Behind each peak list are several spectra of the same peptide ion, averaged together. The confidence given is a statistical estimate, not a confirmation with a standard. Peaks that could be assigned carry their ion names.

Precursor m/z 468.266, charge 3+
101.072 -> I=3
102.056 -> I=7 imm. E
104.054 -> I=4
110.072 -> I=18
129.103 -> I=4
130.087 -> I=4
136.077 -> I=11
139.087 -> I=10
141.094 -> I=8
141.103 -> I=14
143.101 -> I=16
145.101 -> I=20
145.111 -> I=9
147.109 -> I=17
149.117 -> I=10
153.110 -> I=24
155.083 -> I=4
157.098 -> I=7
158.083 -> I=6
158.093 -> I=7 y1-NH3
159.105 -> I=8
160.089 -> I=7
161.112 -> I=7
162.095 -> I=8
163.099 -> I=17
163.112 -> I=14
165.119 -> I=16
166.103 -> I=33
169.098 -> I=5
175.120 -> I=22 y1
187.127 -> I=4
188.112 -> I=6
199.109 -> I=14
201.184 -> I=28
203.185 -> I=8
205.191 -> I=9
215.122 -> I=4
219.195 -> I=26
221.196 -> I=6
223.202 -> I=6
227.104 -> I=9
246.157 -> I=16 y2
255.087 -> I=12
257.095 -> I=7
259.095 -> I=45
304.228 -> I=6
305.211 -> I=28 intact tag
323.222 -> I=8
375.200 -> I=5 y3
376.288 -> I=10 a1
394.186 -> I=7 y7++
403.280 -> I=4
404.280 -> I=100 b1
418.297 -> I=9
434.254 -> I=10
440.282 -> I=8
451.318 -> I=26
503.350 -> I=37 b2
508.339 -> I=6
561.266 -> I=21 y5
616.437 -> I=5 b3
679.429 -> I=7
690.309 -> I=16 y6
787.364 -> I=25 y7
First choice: [+304.2054]-VVLPEGEEAR
Certainty: 0.99
Molecular formula: C54[13C]7H103N16[15N]O20 | Calculated mass: 1401.7770 Da | Bonds covered: 8 of 9 | Protein: NADP-dependent malic enzyme (maeB, P76558) | Taxon: Escherichia coli | Stretches of unproven order: G6-E7

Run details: This sample is of Escherichia coli origin. Fragmentation was done with HCD.